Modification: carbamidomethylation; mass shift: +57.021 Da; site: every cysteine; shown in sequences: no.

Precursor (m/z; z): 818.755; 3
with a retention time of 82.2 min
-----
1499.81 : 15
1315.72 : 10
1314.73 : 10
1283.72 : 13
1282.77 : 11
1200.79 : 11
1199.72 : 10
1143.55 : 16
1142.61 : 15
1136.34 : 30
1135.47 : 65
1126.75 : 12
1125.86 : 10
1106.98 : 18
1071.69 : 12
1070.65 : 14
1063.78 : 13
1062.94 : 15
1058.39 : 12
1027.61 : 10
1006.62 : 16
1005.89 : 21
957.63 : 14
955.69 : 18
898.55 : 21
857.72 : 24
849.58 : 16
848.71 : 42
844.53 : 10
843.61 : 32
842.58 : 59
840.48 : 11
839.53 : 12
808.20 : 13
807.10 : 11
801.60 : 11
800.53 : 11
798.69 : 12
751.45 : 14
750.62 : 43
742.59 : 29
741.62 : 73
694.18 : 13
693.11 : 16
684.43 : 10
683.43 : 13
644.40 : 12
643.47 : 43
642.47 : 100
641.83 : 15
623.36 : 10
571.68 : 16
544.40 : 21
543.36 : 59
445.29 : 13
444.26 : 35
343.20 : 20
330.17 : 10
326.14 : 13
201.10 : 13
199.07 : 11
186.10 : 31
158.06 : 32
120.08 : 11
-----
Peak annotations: 343.20 is y3, 444.26 is y4, 543.36 is y5, 642.47 is y6, 741.62 is y7, 842.58 is y8, 955.69 is y9, 1070.65 is y10, 1199.72 is y11, 1106.98 is y20^2, 1135.47 is y21^2, 186.10 is b2, 330.17 is b4, 1027.61 is b10, 1142.61 is b11, 571.68 is b11^2, 693.11 is b13^2, 1499.81 is b14, 750.62 is b14^2, 807.10 is b15^2, 857.72 is b16^2, 848.71 is b16-18^2, 158.06 is a2, 1005.89 is y18^2 or b19^2, 544.40 is y5 iso1, 643.47 is y6 iso1, 742.59 is y7 iso1, 843.61 is y8 iso1
Matches: {"NAGSDTDRPLDIEDLTVVVTPAR": "very strong"}
PTMs: none; Formula: C103H172N30O39; Monoisotopic mass: 2453.2398 Da; Matched intensity: 65%; Protein match: Uncharacterized protein (TGRH88_005090, A0A7J6KDA0); Organism: Toxoplasma gondii; Observed mass: 2453.243 Da

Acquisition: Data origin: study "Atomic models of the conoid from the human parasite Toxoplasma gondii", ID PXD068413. The origin of the sample is Toxoplasma gondii. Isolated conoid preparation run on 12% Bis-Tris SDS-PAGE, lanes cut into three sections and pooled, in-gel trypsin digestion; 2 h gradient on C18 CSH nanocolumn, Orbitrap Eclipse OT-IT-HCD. Proteolytic enzyme: trypsin. Tandem mass spectra were obtained on Orbitrap Eclipse. The fragment scans are low resolution (about ±0.5 m/z).